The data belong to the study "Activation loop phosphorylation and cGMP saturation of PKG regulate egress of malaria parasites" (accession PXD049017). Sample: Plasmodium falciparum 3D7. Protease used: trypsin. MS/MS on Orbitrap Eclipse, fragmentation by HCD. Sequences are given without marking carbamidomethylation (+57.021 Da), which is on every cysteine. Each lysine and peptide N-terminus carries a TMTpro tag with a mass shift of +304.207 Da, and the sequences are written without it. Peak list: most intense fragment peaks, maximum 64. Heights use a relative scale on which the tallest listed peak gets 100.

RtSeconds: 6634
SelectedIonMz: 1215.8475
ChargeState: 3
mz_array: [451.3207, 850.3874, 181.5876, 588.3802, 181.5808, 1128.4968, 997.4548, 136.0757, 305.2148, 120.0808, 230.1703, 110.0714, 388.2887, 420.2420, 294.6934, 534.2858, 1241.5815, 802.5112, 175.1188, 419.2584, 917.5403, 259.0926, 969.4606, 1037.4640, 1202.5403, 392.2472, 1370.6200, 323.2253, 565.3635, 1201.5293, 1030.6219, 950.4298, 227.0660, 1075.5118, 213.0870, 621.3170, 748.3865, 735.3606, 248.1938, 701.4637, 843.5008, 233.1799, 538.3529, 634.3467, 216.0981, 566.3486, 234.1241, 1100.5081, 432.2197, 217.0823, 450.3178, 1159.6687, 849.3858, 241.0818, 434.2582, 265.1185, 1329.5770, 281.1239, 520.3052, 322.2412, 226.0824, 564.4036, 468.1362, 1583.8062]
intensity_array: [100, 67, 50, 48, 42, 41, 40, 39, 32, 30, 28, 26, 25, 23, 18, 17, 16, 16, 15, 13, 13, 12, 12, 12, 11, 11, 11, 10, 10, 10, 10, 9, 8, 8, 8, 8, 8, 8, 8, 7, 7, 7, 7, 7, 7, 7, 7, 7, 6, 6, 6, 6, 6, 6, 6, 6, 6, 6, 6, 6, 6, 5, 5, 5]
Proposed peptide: SQNNAS[+79.9663]GENFSQMNFYNQYSGANFEQER [very weak] or SQNNASGENFSQMNFY[+79.9663]NQYSGANFEQER [very weak] or SQNNASGENFSQMNFYNQY[+79.9663]SGANFEQER [very weak]
The fragments leave the site open.
Measured neutral mass: 3644.521 Da
Annotated peaks (best match):
  175.12 y1+
  432.22 y3+
  950.43 y8+
  1037.46 y9+
  392.25 b1+
  520.31 b2+
  634.35 b3+
  748.39 b4+
  120.08 imm. F
  136.08 imm. Y
  305.21 intact tag